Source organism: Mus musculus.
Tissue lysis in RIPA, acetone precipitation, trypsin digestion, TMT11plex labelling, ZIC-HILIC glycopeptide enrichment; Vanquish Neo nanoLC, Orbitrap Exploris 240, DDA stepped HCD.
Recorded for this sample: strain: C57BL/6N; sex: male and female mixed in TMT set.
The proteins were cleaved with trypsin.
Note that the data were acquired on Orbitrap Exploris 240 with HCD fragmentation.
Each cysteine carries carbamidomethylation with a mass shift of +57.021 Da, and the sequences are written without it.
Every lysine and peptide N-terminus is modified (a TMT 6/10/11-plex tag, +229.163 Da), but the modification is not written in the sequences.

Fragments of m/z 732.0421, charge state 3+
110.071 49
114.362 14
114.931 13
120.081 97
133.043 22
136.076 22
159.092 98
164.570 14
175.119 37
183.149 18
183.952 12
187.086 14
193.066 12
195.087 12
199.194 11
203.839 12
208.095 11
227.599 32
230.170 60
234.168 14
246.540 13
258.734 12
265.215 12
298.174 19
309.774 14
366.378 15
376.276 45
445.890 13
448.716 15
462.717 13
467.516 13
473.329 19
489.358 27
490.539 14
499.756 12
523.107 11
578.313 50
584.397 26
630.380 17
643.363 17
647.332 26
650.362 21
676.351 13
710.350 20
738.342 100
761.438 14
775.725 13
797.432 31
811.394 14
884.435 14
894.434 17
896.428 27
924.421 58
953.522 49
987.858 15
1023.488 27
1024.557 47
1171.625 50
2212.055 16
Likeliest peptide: YGQCWVFAGVFNTFLR
Estimated probability: 0.99
Also possible: none found
Elemental formula: C102[13C]4H149N24[15N]O24S; Precursor mass error: +0.6 ppm; Cleavages seen: 9 of 15; Source protein: Coagulation factor XIII A chain (F13a1, Q8BH61); Position in protein: 312-327; Protein's organism: Mus musculus; Observed mass: 2193.104 Da; Order not shown by the fragments: Y1-Q3, G9-V10, N12-L15
Identified fragments: 175.119 [y1+] | 650.362 [y5+] | 797.432 [y6+] | 953.522 [y8+] | 1024.557 [y9+] | 1171.625 [y10+] | 578.313 [b3+] | 738.342 [b4+] | 924.421 [b5+] | 1023.488 [b6+] | 710.350 [a4+] | 896.428 [a5+] | 120.081 [F immonium] | 133.043 [C(cam) immonium] | 136.076 [Y immonium] | 159.092 [W immonium] | 230.170 [cleaved tag]